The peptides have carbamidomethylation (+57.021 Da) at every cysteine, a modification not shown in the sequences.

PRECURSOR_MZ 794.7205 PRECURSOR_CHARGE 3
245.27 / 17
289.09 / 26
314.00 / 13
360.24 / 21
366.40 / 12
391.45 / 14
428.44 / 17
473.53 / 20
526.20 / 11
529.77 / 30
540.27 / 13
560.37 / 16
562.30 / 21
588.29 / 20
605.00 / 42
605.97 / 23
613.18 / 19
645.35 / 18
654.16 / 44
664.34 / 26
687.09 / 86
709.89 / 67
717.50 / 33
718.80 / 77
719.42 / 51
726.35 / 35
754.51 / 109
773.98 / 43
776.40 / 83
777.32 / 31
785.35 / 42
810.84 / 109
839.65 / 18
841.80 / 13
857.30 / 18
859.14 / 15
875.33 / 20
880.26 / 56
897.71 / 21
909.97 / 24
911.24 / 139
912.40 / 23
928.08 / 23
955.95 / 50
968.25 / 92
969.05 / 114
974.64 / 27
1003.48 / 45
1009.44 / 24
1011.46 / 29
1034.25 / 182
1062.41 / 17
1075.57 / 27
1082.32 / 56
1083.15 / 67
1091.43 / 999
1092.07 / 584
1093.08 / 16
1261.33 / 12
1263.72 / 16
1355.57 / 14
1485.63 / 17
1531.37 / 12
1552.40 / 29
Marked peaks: 289.09 = y2, 360.24 = y3, 588.29 = y5, 717.50 = y6, 880.26 = y7, 1009.44 = y8, 605.00 = y10^2, 718.80 = y12^2, 754.51 = y13^2, 810.84 = y14^2, 911.24 = y16^2, 968.25 = y17^2, 1034.25 = y18^2, 1091.43 = y19^2, 562.30 = b5, 875.33 = b8, 1075.57 = b10, 687.09 = b13^2, 709.89 = y12-H2O^2
Peptide matches: {"SLDMDSIIAEVKAQ(deam)YEDIANR": "99%"}
Mods: deamidation on Q14
Theoretical neutral mass: 2381.1421 Da
Bond coverage: 15 of 20
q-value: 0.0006
Observed mass: 2381.140 Da

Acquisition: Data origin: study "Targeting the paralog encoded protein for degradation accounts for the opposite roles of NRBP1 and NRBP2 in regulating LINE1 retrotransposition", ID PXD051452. The sample originates from Homo sapiens. Experimental condition: strain: MCF-7; material: cells; extract: immunoprecipitate, in-gel trypsin digest. enzyme=trypsin. Fragment m/z values are accurate only to about 0.5.